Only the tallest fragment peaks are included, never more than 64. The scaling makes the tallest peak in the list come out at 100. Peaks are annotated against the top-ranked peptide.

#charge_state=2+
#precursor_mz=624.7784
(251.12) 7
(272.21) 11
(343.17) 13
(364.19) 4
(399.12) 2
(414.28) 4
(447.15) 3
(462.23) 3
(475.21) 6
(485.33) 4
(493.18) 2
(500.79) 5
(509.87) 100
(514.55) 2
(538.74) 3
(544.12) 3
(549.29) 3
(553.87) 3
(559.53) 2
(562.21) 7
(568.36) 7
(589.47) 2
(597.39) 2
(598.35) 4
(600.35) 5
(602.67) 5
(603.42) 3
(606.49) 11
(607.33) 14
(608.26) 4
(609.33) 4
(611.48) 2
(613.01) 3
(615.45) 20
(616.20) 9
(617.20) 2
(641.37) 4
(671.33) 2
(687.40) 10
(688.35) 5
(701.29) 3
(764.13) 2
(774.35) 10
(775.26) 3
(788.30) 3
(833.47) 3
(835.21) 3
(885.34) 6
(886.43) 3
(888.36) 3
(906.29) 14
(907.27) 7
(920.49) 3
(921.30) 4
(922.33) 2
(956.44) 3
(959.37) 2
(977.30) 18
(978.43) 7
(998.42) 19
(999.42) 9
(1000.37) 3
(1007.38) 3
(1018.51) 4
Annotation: 272.21 y2, 343.17 y3, 414.28 y4, 485.33 y5, 600.35 y6, 687.40 y7, 774.35 y8, 1018.51 y10, 509.87 y10²⁺, 475.21 b4, 562.21 b5, 835.21 b8, 906.29 b9, 977.30 b10, 544.12 b5-H2O, 888.36 b9-H2O, 959.37 b10-H2O, 447.15 a4, 688.35 y7 M+1, 775.26 y8 M+1, 907.27 b9 M+1, 978.43 b10 M+1
Possible peptides:
1. DDPFSSDAAAPR (0.99)
Error: +0.3 ppm
Intensity explained: 55%
Taxon: Ceratopteris richardii

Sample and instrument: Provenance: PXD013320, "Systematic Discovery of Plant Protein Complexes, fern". The biological material was derived from Ceratopteris richardii. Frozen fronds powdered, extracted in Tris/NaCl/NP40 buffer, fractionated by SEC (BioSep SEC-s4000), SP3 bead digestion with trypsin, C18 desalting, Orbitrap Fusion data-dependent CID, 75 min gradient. Experimental condition: run type: fraction series; material: frond extract; extract: native extract, size exclusion chromatography. The sample was digested using trypsin. Spectrometer: Orbitrap Fusion. MS2 resolution: low (0.5 m/z tolerance).